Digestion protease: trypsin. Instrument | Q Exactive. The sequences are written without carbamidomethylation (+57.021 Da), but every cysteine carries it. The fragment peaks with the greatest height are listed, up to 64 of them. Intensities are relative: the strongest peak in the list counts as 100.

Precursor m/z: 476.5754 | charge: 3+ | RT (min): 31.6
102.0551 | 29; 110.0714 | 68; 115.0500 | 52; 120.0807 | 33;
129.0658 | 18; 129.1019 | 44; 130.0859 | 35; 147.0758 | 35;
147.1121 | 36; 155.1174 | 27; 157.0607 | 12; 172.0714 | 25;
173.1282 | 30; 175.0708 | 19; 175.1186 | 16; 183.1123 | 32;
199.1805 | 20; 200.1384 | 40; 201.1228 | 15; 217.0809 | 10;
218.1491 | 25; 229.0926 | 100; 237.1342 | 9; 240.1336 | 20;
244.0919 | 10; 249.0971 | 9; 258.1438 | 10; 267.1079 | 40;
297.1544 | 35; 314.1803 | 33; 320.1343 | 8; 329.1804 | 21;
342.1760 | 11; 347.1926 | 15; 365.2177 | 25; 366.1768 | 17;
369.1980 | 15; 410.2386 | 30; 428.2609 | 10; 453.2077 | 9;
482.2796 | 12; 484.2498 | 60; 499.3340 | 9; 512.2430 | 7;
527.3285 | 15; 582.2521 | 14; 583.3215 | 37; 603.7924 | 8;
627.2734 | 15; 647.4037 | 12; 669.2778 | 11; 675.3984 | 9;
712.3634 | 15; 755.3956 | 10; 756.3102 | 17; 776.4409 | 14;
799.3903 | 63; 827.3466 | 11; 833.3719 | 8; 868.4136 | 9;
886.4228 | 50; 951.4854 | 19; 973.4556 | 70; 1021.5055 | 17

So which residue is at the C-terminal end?
That is lysine (K).

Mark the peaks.
y(1) +K 147.1121
y(2) +A 218.1491
y(3) +E 347.1926
y(4) +H 484.2498
y(5) +V 583.3215
y(6) +E 712.3634
y(7) +S 799.3903
y(8) +S 886.4228
y(9) +S 973.4556
b(2) +GG 115.0500
b(3) +N 229.0926
b(4) +I 342.1760
y(1)-H2O 129.1019
y(1)-NH3 130.0859
y(2)-H2O 200.1384
y(2)-NH3 201.1228
y(3)-H2O 329.1804
y(8)-H2O 868.4136
a(4) 314.1803
SS-CO internal 147.0758
SS-H2O internal 157.0607
GN internal 172.0714
SS internal 175.0708
SE internal 217.0809
VH internal 237.1342
HE-H2O internal 249.0971
HE internal 267.1079
EVH internal 366.1768
SEVH internal 453.2077
imm E 102.0551
imm H 110.0714

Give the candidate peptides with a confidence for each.
GGNILSSSEVHEAK
Probability correct: 99%
Other possibilities: -